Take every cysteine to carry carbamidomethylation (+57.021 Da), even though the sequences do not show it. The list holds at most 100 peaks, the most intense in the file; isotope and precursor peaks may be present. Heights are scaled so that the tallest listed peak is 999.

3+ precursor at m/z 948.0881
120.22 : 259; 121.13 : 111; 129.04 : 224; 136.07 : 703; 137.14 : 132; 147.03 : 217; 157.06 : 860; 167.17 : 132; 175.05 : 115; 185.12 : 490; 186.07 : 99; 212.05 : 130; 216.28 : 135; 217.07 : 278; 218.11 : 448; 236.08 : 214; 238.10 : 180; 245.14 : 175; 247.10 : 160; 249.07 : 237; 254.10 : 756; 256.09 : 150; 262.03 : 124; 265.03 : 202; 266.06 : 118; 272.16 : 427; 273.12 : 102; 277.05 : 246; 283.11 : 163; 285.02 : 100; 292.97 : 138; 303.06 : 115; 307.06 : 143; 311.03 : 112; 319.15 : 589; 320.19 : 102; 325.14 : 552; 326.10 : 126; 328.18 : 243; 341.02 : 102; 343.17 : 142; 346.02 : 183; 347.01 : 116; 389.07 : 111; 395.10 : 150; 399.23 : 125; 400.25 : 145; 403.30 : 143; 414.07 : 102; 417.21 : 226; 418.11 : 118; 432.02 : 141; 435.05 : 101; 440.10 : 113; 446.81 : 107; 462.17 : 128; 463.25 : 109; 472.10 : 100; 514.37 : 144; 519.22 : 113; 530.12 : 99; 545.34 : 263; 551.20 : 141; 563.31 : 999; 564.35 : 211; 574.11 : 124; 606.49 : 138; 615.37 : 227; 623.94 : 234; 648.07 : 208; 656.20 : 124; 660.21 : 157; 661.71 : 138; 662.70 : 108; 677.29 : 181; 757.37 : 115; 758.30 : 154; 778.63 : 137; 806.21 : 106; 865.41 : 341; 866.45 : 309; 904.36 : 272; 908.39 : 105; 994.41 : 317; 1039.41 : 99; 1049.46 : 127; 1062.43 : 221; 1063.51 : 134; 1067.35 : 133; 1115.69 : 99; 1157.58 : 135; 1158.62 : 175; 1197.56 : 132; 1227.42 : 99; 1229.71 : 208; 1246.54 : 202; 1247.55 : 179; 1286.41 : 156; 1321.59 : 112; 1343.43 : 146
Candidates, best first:
1. SPSAFNENRQDYFEYESTNPFTAK 99%
PTMs: none
Elemental formula: C126H176N32O44
Error: -3.3 ppm
Intensity explained: 42%
Bond coverage: 12 of 23
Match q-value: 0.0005
Fragment matches:
m/z 129.04: y1-H2O
m/z 136.07: Imm-Y
m/z 147.03: y1
m/z 157.06: a2
m/z 185.12: b2
m/z 218.11: y2
m/z 254.10: b3-H2O
m/z 272.16: b3
m/z 319.15: y3
m/z 325.14: b4-H2O
m/z 343.17: b4
m/z 462.17: a5
m/z 563.31: y5
m/z 564.35: y5 M+1
m/z 623.94: b11(2+)
m/z 677.29: y6
m/z 865.41: y8
m/z 994.41: y9
m/z 1157.58: y10
m/z 1246.54: b11
m/z 1247.55: b11 M+1
m/z 1286.41: y11 or y21(2+)

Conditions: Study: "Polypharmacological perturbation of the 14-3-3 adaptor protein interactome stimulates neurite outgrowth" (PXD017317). Sample: Rattus norvegicus. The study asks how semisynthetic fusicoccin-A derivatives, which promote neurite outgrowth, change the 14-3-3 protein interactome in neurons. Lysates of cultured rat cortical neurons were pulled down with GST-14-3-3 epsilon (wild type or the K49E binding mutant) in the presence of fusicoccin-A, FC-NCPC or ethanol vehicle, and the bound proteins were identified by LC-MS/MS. Experimental condition: material: cortical neuron lysate; time: 7 days in vitro; extract: GST-14-3-3 epsilon pull-down. Proteolytic enzyme: trypsin. The instrument was Orbitrap Fusion. Fragments were measured at unit resolution, so match them within 0.5 m/z.